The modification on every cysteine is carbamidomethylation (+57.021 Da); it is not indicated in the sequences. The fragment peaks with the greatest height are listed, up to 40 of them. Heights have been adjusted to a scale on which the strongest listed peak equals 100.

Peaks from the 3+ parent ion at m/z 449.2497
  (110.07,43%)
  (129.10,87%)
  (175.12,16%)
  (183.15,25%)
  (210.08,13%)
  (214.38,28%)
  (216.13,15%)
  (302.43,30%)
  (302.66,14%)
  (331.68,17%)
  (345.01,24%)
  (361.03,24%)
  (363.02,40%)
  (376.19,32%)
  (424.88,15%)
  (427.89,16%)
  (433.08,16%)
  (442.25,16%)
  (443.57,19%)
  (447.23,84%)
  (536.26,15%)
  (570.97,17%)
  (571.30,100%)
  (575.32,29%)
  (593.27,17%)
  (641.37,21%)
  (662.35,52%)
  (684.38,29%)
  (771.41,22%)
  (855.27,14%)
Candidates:
  RVWELSKANSR - 99%
Chemical formula: C58H96N20O17
Error: +0.8 ppm
Matched intensity: 48%
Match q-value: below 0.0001
Observed mass: 1344.727 Da
Stretches of unproven order: R1-W3, N9-S10
Ion assignments: y1 at 175.12; y3 at 376.19; y4 at 447.23; y5 at 575.32; y6 at 662.35; y6^2 at 331.68; b3 at 442.25; b4 at 571.30; b5 at 684.38; b6 at 771.41; parent-NH3^3 at 443.57; int(SK) at 216.13

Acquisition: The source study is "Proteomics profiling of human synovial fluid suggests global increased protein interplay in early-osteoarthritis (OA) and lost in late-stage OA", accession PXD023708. The specimen is from Homo sapiens. Conditions of this sample: material: synovial fluid; clinical group: knee osteoarthritis. The enzyme used for digestion was trypsin. Instrument = Q Exactive HF-X; fragmentation = HCD.